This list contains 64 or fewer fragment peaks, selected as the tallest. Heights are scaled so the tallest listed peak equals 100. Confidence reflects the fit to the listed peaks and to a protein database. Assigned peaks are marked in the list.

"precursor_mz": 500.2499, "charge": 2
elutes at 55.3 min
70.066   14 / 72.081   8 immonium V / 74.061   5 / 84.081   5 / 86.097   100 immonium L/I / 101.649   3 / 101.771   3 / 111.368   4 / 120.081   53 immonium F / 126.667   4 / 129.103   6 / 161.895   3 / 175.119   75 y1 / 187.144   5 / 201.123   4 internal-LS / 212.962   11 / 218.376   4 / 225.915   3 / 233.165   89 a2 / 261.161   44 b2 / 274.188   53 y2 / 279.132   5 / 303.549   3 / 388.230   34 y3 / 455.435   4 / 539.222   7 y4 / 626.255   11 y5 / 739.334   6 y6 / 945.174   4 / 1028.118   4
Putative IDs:
- LFLSC(triox)NVR	90%
Molecular formula: C42H70N12O14S; Calculated mass: 998.4855 Da; Mass error: -0.3 ppm; Matched intensity: 84%; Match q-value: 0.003; Protein: Acyl-coenzyme A thioesterase THEM4 (THEM4, A1A4L1); Residues: 205-212; Residues whose order the peaks leave open: L1-F2

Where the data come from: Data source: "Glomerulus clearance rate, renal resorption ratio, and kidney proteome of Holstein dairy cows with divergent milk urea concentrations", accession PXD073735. Sample source (organism): Bos taurus. Recorded for this sample: strain: German Holstein; material: kidney cortex and medulla; medium: total mixed ration, 15% crude protein. Enzyme: trypsin. Recorded on Q Exactive HF.